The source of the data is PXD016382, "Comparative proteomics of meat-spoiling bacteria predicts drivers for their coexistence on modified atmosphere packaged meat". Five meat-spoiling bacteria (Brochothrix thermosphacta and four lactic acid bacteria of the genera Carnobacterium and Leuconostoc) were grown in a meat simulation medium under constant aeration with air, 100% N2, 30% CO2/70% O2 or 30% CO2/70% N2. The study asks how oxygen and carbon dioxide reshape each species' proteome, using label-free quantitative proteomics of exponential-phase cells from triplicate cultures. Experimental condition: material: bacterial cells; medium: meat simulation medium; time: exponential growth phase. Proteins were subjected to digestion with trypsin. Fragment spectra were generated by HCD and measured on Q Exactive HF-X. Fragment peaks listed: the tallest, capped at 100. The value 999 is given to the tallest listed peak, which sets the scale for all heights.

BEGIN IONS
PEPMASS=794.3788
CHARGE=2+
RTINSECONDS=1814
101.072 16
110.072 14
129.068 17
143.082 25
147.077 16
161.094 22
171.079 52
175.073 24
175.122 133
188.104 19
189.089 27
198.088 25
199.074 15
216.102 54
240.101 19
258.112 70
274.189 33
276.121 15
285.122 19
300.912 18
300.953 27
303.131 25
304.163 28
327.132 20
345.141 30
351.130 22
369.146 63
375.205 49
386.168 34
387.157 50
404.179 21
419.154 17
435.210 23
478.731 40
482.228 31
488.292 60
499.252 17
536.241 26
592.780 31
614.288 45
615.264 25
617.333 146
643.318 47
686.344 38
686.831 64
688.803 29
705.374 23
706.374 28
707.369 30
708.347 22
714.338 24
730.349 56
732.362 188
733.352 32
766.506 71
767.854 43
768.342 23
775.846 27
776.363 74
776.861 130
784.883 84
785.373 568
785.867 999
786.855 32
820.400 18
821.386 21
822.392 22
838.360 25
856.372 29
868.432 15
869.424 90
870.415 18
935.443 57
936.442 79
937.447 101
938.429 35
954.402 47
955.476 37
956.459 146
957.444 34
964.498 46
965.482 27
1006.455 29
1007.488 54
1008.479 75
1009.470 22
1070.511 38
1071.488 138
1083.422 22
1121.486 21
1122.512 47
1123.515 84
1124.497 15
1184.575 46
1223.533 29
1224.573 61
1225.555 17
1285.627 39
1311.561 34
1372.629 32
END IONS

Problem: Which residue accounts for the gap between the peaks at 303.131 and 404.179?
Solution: The gap is 101.048, which matches threonine (T), residue mass 101.048.

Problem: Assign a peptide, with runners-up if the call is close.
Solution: QSSTLDSHN[+0.9840]ELAER - confident

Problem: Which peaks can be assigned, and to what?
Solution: a1 at 101.072 | immonium H at 110.072 | SS-CO internal at 147.077 | ST-CO internal at 161.094 | ST-H2O internal at 171.079 | SS internal at 175.073 | y1 at 175.122 | a2 at 188.104 | ST internal at 189.089 | b2-H2O at 198.088 | b2-NH3 at 199.074 | b2 at 216.102 | SST-H2O internal at 258.112 | SST internal at 276.121 | b3-H2O at 285.122 | b3 at 303.131 | y2 at 304.163 | y3 at 375.205 | b4-H2O at 386.168 | b4-NH3 at 387.157 | b4 at 404.179 | y7++ at 435.210 | y8++ at 478.731 | y4 at 488.292 | b5-H2O at 499.252 | y9++ at 536.241 | y10++ at 592.780 | b6-H2O at 614.288 | b6-NH3 at 615.264 | y5 at 617.333 | y11++ at 643.318 | y12++ at 686.831 | y6-H2O at 714.338 | y13++ at 730.349 | y6 at 732.362 | prec-H2O++ at 785.373 | prec-NH3++ at 785.867 | y7 at 869.424 | y8-H2O at 938.429 | b9-NH3 at 954.402 | y8 at 956.459 | y9 at 1071.488 | b10-NH3 at 1083.422 | y10 at 1184.575 | y11 at 1285.627 | y12 at 1372.629